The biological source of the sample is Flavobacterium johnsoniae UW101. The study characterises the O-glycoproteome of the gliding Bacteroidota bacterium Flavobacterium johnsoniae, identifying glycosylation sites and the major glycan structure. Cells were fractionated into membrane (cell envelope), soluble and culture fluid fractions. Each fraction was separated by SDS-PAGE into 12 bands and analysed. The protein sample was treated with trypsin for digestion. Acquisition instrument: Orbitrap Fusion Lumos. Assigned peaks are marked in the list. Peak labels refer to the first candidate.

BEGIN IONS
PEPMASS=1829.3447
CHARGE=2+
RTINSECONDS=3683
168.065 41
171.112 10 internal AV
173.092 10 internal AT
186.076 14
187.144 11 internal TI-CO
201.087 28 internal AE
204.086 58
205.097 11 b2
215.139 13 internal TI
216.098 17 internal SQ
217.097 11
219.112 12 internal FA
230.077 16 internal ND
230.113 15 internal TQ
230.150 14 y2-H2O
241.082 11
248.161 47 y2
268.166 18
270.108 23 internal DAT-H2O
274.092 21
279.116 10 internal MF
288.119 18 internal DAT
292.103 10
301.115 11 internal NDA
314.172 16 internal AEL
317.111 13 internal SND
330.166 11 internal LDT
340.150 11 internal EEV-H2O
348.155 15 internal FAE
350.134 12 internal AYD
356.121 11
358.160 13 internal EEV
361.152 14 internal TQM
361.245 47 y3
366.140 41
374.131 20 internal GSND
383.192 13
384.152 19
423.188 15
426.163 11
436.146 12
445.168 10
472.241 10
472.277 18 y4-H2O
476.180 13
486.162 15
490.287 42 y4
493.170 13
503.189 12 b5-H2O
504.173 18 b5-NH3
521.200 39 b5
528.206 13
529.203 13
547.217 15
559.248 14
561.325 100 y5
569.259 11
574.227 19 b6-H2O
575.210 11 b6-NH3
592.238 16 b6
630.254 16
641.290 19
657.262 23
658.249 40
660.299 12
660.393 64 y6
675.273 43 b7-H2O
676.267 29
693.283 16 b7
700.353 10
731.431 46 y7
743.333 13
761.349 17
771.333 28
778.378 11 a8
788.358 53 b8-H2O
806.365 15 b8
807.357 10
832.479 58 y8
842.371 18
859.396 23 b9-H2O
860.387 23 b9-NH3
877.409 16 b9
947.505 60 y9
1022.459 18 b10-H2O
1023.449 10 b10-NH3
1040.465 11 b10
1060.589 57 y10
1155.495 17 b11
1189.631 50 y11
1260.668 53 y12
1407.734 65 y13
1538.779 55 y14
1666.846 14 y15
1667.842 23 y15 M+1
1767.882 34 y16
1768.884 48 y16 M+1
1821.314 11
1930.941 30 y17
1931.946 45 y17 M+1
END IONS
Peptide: FGSNDATIAYDSQEEVYTQMFAELDTAVAELTK (firm)
Mods: none
Explained intensity: 71%
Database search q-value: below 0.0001
Observed mass: 3656.675 Da
Residues the ladder does not order: F1-G2, S3-D5, S12-V16, T32-K33